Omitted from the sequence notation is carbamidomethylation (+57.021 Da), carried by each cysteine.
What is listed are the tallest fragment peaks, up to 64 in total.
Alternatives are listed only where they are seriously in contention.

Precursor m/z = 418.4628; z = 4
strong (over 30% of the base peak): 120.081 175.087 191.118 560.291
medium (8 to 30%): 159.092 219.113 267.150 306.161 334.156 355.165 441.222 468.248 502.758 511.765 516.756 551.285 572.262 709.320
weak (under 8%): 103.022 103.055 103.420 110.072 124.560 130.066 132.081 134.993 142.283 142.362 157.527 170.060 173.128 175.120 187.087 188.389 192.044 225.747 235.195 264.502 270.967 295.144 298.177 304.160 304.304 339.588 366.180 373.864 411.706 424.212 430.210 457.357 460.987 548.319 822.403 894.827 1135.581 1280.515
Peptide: AFFWPSLLHMHER
Certainty: 99%
Elemental formula: C80H111N21O17S
Theoretical neutral mass: 1669.8188 Da
Mass error: +2.0 ppm
Bonds covered: 11 of 12
Measured neutral mass: 1669.822 Da
Peak annotations: [(175.120, "y_1"), (304.160, "y_2"), (441.222, "y_3"), (572.262, "y_4"), (709.320, "y_5"), (355.165, "y_5²⁺"), (822.403, "y_6"), (411.706, "y_6²⁺"), (468.248, "y_7²⁺"), (511.765, "y_8²⁺"), (560.291, "y_9²⁺"), (373.864, "y_9³⁺"), (219.113, "b_2"), (366.180, "b_3"), (502.758, "y_8-H2O²⁺"), (551.285, "y_9-H2O²⁺"), (191.118, "a_2"), (267.150, "int FF-CO"), (295.144, "int FF"), (298.177, "int PSL"), (306.161, "int FW-CO"), (334.156, "int FW"), (548.319, "int PSLLH"), (110.072, "imm H"), (120.081, "imm F"), (159.092, "imm W")]

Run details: Species of origin: Homo sapiens. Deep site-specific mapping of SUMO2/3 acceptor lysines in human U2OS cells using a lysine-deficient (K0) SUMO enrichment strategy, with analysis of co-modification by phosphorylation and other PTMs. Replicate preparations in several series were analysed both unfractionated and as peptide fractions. Experimental condition: strain: U2OS; material: cells; method: Q Exactive HF; fraction: F6. The proteins were cleaved with trypsin. Fragmentation method: HCD.